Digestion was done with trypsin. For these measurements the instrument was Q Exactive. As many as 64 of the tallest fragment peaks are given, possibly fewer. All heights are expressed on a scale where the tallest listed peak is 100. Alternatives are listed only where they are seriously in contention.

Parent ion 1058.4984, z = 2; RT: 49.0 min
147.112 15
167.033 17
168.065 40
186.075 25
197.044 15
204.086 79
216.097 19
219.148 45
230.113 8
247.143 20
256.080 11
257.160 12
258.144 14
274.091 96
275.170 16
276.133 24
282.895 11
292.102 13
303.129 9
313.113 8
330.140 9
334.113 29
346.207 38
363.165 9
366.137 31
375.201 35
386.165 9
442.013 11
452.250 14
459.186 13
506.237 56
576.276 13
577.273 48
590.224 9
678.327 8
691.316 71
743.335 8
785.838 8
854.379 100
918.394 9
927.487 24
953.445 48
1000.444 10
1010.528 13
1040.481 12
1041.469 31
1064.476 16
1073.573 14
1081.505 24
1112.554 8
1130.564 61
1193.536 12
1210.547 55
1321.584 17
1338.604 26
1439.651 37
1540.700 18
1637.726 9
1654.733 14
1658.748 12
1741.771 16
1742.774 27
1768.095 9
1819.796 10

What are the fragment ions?
y1 (147.112), y2 (275.170), y3 (346.207), y4 (506.237), y5 (577.273), y6 (691.316), y7 (854.379), y8 (953.445), y9 (1081.505), y10 (1210.547), y11 (1338.604), y12 (1439.651), y13 (1540.700), y14 (1654.733), y15 (1741.771), b2 (247.143), b3 (375.201), b5 (576.276), y2-H2O (257.160), y2-NH3 (258.144), y9-NH3 (1064.476), y11-NH3 (1321.584), y14-NH3 (1637.726), y17-NH3^2 (1000.444), a2 (219.148), int(QS) (216.097), int(TQ) (230.113), int(FQ) (276.133), int(SNT) (303.129), int(QSN) (330.140), int(FQS) (363.165), int(QEQ) (386.165), y15 iso1 (1742.774)

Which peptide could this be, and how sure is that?
VFQSNTTQEQVYNAC[Carbamidomethyl]AQK
Reliability: 0.90

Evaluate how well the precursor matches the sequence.
+6.2 ppm, based on a calculated m/z of 1058.4918.

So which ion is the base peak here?
The identity of the m/z 854.379 peak is y7: the last 7 residues (YNACAQK), charge 1+.

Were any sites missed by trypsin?
Missed cleavages: none.

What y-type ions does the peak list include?
y1, y2, y3, y4, y5, y6, y7, y8, y9, y10, y11, y12, y13, y14 and y15.